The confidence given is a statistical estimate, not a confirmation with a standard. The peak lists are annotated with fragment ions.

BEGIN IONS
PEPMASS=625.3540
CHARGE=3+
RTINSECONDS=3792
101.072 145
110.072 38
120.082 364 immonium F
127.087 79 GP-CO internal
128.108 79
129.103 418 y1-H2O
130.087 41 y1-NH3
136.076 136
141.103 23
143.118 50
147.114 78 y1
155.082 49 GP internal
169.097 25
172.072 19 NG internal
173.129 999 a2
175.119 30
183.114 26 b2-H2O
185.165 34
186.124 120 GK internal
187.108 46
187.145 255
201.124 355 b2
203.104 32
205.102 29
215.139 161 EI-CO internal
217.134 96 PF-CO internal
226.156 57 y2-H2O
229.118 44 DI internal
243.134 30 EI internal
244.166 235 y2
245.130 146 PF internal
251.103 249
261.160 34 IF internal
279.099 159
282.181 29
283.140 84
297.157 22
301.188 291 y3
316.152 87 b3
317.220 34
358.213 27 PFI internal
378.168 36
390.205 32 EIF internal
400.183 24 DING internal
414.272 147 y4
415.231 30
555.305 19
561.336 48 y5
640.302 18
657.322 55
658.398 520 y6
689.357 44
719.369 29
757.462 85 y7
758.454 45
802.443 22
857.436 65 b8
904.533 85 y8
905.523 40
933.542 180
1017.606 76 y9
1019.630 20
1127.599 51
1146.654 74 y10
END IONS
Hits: {"TVDINGKEIFVPFIGPK": "99%"}
Modifications: none; Theoretical neutral mass: 1873.0349 Da; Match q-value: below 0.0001; Protein match: L-ascorbate 6-phosphate lactonase (ulaG, A0A0B7GSZ2); Order taken from the database: T1-V2, I4-K7

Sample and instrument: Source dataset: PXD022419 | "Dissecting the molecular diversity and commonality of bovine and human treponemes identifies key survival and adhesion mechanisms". Sample details: material: cell pellet. Proteins were subjected to digestion with trypsin. Analysis was carried out on Q Exactive.